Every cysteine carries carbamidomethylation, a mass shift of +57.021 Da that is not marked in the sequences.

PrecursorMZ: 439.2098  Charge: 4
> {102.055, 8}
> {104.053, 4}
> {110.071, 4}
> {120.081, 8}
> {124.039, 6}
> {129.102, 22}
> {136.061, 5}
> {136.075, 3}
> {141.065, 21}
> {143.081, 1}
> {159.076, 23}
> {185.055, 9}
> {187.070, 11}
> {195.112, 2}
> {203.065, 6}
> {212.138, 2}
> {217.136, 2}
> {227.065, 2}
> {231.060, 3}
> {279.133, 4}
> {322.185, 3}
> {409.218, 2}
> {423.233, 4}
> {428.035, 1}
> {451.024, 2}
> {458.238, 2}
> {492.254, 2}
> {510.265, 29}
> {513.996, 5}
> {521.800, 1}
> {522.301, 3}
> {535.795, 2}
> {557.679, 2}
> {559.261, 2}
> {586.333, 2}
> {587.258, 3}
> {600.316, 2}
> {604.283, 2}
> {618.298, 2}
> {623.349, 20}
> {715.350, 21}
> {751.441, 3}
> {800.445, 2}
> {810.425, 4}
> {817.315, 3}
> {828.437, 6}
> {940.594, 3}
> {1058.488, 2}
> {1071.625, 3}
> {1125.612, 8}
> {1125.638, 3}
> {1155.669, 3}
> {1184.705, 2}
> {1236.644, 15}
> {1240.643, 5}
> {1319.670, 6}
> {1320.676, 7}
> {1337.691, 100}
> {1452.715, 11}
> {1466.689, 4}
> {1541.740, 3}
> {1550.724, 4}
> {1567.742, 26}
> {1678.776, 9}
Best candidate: GEDDPDRSMKLSFRT (confidence 0.99)
Theoretical neutral mass: 1752.8101 Da; Matched intensity: 66%; Cleavages seen: 9 of 14; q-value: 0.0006
Identified fragments:
mz,ion
102.055,y(1)-H2O
104.053,imm M
120.081,imm F
159.076,a(2)
187.070,b(2)
203.065,int. DD-CO
231.060,int. DD
423.233,y(3)
492.254,y(4)-H2O
510.265,y(4)
587.258,int. PDRSM
623.349,y(5)
715.350,int. PDRSMK
751.441,y(6)
1125.612,y(9)
1240.643,y(10)
1319.670,y(11)-H2O
1320.676,y(11)-NH3
1337.691,y(11)
1452.715,y(12)
1550.724,y(13)-NH3
1567.742,y(13)
1678.776,y(14)-H2O

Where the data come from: The sample was taken from Mus musculus. Experimental condition: extract: 80% acetonitrile supernatant, HLB solid phase extraction, reduced and alkylated peptides. The experiment did not involve protease digestion of the sample. The mass spectrometer was Q Exactive.